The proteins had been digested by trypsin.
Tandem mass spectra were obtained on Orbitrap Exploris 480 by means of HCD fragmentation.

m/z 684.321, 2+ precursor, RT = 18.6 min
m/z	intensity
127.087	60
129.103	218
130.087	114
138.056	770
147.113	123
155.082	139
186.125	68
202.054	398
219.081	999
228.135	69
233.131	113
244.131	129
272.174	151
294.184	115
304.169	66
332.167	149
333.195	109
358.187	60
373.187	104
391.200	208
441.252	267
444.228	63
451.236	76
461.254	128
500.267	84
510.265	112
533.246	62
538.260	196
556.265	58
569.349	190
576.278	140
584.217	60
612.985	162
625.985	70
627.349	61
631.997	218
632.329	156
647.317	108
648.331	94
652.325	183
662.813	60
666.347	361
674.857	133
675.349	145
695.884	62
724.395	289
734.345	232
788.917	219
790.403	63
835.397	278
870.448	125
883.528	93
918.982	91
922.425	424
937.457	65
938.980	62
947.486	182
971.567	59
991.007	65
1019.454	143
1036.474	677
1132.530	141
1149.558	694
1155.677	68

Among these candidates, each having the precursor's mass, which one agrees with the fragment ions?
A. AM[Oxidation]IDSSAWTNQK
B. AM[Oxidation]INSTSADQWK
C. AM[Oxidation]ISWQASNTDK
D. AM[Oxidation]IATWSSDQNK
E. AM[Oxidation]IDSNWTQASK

Option B. Tally of matched b and y ions: 5 for A, 13 for B, 5 for C, 5 for D and 5 for E.

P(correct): 99%
Fragment ions:
m/z 147.113: y1 +K
m/z 333.195: y2 +W
m/z 461.254: y3 +Q
m/z 576.278: y4 +D
m/z 647.317: y5 +A
m/z 734.345: y6 +S
m/z 835.397: y7 +T
m/z 922.425: y8 +S
m/z 1036.474: y9 +N
m/z 1149.558: y10 +I
m/z 219.081: b2 +AM[Oxidation]
m/z 332.167: b3 +I
m/z 533.246: b5 +NS
m/z 129.103: y1-H2O
m/z 130.087: y1-NH3
m/z 444.228: y3-NH3
m/z 1019.454: y9-NH3
m/z 1132.530: y10-NH3
m/z 155.082: b2-CH4SO
m/z 304.169: a3
m/z 652.325: precursor-CH4SO++
m/z 228.135: IN internal